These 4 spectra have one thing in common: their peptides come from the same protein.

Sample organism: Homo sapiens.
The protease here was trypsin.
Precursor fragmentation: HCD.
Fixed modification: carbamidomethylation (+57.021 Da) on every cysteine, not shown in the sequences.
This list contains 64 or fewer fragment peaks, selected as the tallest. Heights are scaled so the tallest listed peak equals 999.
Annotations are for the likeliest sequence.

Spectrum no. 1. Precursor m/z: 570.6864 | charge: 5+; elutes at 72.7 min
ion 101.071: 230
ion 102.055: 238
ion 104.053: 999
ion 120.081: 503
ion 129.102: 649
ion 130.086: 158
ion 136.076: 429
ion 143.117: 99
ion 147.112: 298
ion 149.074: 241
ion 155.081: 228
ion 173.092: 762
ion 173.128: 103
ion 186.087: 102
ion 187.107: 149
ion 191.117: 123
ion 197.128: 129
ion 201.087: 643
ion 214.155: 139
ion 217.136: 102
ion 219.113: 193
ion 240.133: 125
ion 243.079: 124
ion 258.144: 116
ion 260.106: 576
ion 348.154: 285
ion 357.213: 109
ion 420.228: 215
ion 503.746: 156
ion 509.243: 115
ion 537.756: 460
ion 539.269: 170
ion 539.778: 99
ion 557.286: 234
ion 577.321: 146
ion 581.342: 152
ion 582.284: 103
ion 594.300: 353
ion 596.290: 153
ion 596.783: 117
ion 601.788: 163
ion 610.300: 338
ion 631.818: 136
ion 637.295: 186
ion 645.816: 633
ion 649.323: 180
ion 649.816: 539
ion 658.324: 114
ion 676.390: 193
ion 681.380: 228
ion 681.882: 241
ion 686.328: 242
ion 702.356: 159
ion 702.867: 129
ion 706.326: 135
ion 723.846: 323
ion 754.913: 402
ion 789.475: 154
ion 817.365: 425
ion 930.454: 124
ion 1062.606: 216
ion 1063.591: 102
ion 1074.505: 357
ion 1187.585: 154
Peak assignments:
147.112 y(1)
420.228 y(3)
557.286 y(4)
686.328 y(5)
817.365 y(6)
930.454 y(7)
509.243 y(8)^2+
1074.505 y(9)
537.756 y(9)^2+
1187.585 y(10)
594.300 y(10)^2+
658.324 y(11)^2+
723.846 y(12)^2+
582.284 y(15)^3+
357.213 b(3)
503.746 b(8)^2+
610.300 b(10)^2+
645.816 b(11)^2+
702.356 b(12)^2+
129.102 y(1)-18
130.086 y(1)-17
649.323 y(11)-18^2+
649.816 y(11)-17^2+
601.788 b(10)-17^2+
186.087 internal NA
240.133 internal EK-18
258.144 internal EK
260.106 internal MQ
101.071 imm(Q)
102.055 imm(E)
104.053 imm(M)
136.076 imm(Y)
Ranked matches:
* KVEKDENYVNAIMQLGSIMEHCIK 0.99

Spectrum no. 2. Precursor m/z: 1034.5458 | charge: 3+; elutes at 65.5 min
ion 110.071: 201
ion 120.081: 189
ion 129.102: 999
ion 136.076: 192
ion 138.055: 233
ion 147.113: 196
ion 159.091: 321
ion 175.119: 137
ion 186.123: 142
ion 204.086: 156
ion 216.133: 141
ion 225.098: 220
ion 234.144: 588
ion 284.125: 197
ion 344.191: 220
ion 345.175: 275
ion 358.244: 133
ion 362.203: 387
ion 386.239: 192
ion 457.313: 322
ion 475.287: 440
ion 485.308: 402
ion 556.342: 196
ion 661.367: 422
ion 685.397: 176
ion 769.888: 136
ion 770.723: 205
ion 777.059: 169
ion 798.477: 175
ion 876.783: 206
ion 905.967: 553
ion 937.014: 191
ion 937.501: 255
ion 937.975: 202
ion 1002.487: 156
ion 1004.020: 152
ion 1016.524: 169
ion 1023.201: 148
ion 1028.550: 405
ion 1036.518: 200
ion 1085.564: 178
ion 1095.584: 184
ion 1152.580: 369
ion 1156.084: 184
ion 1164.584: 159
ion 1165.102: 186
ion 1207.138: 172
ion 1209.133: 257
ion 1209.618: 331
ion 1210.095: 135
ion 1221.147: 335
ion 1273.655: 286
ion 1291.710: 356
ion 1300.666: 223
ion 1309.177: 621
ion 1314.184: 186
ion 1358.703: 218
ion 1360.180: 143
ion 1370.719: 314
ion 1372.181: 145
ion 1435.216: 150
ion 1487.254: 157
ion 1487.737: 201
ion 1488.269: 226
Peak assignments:
147.113 y(1)
234.144 y(2)
362.203 y(3)
475.287 y(4)
661.367 y(5)
1095.584 y(9)
1291.710 y(11)
1152.580 y(20)^2+
1209.133 y(21)^2+
1273.655 y(22)^2+
1309.177 y(23)^2+
1358.703 y(24)^2+
1487.254 y(27)^2+
186.123 b(2)
386.239 b(4)
485.308 b(5)
556.342 b(6)
685.397 b(7)
798.477 b(8)
905.967 b(17)^2+
1004.020 b(19)^2+
1085.564 b(20)^2+
1164.584 b(22)^2+
1221.147 b(23)^2+
1314.184 b(24)^2+
1370.719 b(25)^2+
129.102 y(1)-18
216.133 y(2)-18
344.191 y(3)-18
345.175 y(3)-17
1300.666 y(23)-17^2+
1156.084 b(22)-17^2+
358.244 a(4)
457.313 a(5)
1028.550 prec-18^3+
225.098 internal SH
110.071 imm(H)
136.076 imm(Y)
159.091 imm(W)
Ranked matches:
* KGSLVAELSTIESSHRDPVYGTIWLQSK 0.99

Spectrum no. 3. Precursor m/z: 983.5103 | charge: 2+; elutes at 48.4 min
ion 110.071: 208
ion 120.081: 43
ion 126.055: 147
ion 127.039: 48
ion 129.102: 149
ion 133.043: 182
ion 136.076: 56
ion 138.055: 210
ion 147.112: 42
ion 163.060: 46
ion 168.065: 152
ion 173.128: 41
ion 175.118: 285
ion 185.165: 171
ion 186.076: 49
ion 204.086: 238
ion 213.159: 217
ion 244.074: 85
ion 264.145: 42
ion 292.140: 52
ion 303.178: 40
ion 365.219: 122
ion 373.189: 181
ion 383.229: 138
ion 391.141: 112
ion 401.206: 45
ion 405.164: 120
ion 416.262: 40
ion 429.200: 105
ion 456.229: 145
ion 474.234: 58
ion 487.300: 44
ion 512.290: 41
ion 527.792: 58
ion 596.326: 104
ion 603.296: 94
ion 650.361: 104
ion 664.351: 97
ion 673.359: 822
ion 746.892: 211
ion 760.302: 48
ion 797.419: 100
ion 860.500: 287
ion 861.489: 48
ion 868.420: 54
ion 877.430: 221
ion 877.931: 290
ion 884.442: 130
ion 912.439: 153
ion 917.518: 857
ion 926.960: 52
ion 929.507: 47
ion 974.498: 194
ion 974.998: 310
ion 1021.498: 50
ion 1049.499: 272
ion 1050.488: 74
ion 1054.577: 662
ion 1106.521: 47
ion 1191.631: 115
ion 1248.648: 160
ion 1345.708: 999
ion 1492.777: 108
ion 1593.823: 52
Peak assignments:
175.118 y(1)
303.178 y(2)
416.262 y(3)
487.300 y(4)
650.361 y(5)
860.500 y(7)
917.518 y(8)
1054.577 y(9)
527.792 y(9)^2+
1191.631 y(10)
596.326 y(10)^2+
1248.648 y(11)
1345.708 y(12)
673.359 y(12)^2+
1492.777 y(13)
746.892 y(13)^2+
1593.823 y(14)
797.419 y(14)^2+
877.430 y(15)^2+
926.960 y(16)^2+
213.159 b(2)
373.189 b(3)
474.234 b(4)
912.439 b(8)
1049.499 b(9)
1106.521 b(10)
868.420 y(15)-18^2+
456.229 b(4)-18
603.296 b(5)-18
185.165 a(2)
884.442 a(8)
1021.498 a(9)
974.498 prec-18^2+
974.998 prec-17^2+
292.140 internal PGH
429.200 internal PGHH
110.071 imm(H)
120.081 imm(F)
133.043 imm(C(cam))
136.076 imm(Y)
877.931 y(15)^2+ M+1
Ranked matches:
* IVCTFPGHHGPIYALQR 0.99

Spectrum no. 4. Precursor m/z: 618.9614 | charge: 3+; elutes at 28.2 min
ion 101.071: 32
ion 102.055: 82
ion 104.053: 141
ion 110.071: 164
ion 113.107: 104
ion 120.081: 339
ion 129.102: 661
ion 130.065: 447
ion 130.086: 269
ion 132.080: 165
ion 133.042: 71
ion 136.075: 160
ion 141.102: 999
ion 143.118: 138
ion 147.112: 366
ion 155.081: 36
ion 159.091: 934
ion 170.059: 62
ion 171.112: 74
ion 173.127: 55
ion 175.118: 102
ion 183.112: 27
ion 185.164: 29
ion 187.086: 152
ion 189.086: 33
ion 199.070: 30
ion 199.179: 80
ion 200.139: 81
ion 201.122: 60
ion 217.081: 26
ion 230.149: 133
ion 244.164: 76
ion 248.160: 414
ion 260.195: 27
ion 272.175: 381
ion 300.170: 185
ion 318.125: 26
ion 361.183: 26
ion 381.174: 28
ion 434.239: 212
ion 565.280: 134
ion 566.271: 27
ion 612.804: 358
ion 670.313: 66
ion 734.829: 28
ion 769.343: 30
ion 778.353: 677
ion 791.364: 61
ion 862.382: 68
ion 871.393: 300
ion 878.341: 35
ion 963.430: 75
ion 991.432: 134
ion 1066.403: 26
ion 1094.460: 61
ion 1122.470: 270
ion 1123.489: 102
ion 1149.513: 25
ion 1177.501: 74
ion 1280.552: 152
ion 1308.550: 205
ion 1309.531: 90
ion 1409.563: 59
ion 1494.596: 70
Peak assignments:
147.112 y(1)
248.160 y(2)
434.239 y(3)
565.280 y(4)
612.804 y(10)^2+
670.313 y(11)^2+
778.353 y(13)^2+
871.393 y(14)^2+
300.170 b(2)
1177.501 b(10)
129.102 y(1)-18
130.086 y(1)-17
230.149 y(2)-18
769.343 y(13)-18^2+
862.382 y(14)-18^2+
272.175 a(2)
1149.513 a(10)
173.127 internal SI-28
183.112 internal SI-18
189.086 internal SE-28
199.070 internal SE-18
201.122 internal SI
217.081 internal SE
318.125 internal MW
102.055 imm(E)
104.053 imm(M)
159.091 imm(W)
Ranked matches:
* IWSEDSRESSIMWTK 0.99

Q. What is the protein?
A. Dynein axonemal intermediate chain 2 (DNAI2, Q9GZS0).

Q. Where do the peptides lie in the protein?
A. KVEKDENYVNAIMQLGSIMEHCIK (99-122), KGSLVAELSTIESSHRDPVYGTIWLQSK (248-275), IVCTFPGHHGPIYALQR (356-372), IWSEDSRESSIMWTK (390-404).

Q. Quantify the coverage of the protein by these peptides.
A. Coverage by residue: 84 of 605 (14%).